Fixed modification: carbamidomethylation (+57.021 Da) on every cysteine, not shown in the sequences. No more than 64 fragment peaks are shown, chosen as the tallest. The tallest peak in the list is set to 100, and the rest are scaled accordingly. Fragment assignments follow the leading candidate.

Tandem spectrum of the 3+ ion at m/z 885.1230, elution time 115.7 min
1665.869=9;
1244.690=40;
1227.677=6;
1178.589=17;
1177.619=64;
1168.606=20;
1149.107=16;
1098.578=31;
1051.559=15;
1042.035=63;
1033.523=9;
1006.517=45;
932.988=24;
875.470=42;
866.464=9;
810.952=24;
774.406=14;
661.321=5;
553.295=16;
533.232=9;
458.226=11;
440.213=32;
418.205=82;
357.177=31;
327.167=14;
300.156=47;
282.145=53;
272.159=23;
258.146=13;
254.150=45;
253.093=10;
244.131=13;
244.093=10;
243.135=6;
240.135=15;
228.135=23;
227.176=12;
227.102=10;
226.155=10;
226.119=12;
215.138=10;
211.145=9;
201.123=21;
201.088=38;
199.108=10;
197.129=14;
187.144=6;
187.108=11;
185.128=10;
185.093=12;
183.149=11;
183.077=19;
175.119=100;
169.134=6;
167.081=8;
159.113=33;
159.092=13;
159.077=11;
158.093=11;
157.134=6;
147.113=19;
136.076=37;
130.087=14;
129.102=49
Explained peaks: y1 (175.119) | y3 (418.205) | y4 (533.232) | y5 (661.321) | y6 (774.406) | y13^2+ (810.952) | y14^2+ (875.470) | y15^2+ (932.988) | y16^2+ (1006.517) | y17^2+ (1042.035) | y18^2+ (1098.578) | y19^2+ (1149.107) | y20^2+ (1177.619) | b2 (201.088) | b3 (300.156) | b4 (357.177) | b5 (458.226) | y1-NH3 (158.093) | y10-NH3 (1227.677) | y14-H2O^2+ (866.464) | y17-NH3^2+ (1033.523) | y20-H2O^2+ (1168.606) | b2-H2O (183.077) | b3-H2O (282.145) | b5-H2O (440.213) | b6-H2O (553.295) | a3 (272.159) | internal LA-CO (157.134) | internal GT (159.077) | internal SV-CO (159.113) | internal LA (185.128) | internal SV (187.108) | internal TL-CO (187.144) | internal TL-H2O (197.129) | internal TL (215.138) | internal LI (227.176) | internal VGT-H2O (240.135) | internal DQ (244.093) | internal KD (244.131) | internal VGT (258.146) | Y immonium (136.076)
Best candidate: (ac)-ASVGTLAFDEYGRPFLIIKDQDR 0.99
Calculated monoisotopic mass: 2652.3548 Da
Precursor mass error: -2.9 ppm
Explained intensity: 73%
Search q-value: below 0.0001
Measured neutral mass: 2652.347 Da

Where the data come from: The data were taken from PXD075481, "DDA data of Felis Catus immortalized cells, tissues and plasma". Species: Felis catus. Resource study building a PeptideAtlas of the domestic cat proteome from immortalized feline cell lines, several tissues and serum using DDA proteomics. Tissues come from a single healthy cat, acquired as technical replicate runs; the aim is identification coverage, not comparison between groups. Conditions of this sample: material: brain tissue; health: healthy. Cleavage enzyme: trypsin. The instrument was Q Exactive HF, and the fragmentation method was HCD.